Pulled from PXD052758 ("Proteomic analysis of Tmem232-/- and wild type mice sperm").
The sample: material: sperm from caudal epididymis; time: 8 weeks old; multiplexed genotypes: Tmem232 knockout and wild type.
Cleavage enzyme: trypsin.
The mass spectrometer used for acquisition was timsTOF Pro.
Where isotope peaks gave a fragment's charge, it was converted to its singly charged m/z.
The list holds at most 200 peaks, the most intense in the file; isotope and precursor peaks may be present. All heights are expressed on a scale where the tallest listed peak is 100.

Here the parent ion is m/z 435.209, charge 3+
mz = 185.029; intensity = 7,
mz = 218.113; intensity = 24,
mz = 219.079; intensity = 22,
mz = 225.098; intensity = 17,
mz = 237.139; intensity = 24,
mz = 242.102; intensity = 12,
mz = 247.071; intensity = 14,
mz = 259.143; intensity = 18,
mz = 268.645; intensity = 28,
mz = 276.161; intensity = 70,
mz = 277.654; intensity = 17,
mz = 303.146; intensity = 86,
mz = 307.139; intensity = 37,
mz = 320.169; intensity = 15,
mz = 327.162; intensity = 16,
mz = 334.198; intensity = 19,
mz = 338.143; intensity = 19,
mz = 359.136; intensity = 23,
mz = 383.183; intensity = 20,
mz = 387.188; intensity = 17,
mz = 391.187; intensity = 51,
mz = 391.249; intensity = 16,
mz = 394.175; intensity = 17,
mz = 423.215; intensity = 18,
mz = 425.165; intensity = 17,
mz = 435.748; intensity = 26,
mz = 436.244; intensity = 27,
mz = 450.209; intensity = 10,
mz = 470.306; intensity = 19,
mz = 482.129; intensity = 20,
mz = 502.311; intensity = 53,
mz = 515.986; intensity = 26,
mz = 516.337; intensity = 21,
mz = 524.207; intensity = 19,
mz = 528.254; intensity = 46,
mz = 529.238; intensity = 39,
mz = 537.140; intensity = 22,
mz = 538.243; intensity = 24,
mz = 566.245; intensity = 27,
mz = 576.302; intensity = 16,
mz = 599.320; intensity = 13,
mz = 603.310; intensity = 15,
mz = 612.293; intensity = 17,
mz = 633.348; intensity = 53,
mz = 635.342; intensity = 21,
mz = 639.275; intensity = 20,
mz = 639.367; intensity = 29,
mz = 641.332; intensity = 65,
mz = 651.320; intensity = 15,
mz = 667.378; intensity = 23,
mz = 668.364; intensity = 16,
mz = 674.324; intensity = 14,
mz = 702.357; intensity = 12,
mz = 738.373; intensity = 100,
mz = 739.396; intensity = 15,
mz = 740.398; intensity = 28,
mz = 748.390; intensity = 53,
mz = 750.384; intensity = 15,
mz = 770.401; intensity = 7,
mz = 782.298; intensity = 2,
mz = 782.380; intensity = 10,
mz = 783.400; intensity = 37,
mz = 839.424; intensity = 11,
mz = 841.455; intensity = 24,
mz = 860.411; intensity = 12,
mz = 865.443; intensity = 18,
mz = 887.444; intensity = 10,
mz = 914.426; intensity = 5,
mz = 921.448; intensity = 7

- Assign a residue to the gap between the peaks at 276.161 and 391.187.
  Measured gap 115.026 versus residue mass 115.027: a match to aspartate (D).

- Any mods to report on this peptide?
  No modification to report.

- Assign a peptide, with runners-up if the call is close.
  DMYRPLHDTR (98%)

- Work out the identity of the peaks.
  [(276.161, "y2"), (391.187, "y3"), (528.254, "y4"), (641.332, "y5"), (738.373, "y6"), (247.071, "b2"), (566.245, "b4"), (259.143, "y2-NH3"), (219.079, "a2")]

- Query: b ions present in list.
  b2 and b4.

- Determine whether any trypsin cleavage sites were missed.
  Missed cleavages: none.